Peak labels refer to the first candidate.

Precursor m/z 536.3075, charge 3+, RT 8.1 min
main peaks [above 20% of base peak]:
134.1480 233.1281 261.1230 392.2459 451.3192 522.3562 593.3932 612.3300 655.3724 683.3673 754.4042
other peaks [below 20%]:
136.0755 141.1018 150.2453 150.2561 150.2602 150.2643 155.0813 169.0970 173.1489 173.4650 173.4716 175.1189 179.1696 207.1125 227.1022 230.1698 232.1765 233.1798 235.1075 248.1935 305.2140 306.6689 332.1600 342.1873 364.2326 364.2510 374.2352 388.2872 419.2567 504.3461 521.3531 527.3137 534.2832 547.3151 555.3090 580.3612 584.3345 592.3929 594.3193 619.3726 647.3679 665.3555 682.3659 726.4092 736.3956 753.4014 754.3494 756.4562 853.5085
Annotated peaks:
  136.0755 immonium Y
  141.1018 int AP-CO
  169.0970 int AP
  207.1125 int YA-CO
  233.1281 int PY-CO
  235.1075 int YA
  261.1230 int PY
  305.2140 intact tag
  332.1600 int APY
  364.2510 a1
  392.2459 b1
  451.3192 y1
  504.3461 y2-H2O
  522.3562 y2
  527.3137 a2
  555.3090 b2
  584.3345 a3
  593.3932 y3
  594.3193 b3-H2O
  612.3300 b3
  655.3724 a4
  665.3555 b4-H2O
  683.3673 b4
  726.4092 a5
  736.3956 b5-H2O
  754.4042 b5
  756.4562 y4
  853.5085 y5
Proposed peptide: (+304.21)-SYGAAPYAAK(+304.21)
Assignment confidence: confident
Modifications: an iTRAQ 8-plex tag on the N-terminus and an iTRAQ 8-plex tag on K10; Molecular formula: C60[13C]14H115N17[15N]2O20; Calculated mass: 1605.8976 Da; Cleavages seen: 9 of 9; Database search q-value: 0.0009; Protein: 26S proteasome regulatory subunit 7 homolog (RPT1, P33299); Protein's organism: Saccharomyces cerevisiae

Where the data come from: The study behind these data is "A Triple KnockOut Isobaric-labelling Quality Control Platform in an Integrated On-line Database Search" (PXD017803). Sampled organism(s): Saccharomyces cerevisiae. The study presents a quality control platform for isobaric-tag (TMTpro) quantification built on a Triple Knock-Out yeast digest standard, in which knockout channels reveal ratio compression from ion interference. Labelled standard digests are acquired with different acquisition methods to compare interference and instrument performance. The sample was digested using trypsin. For these spectra the fragmentation method was HCD.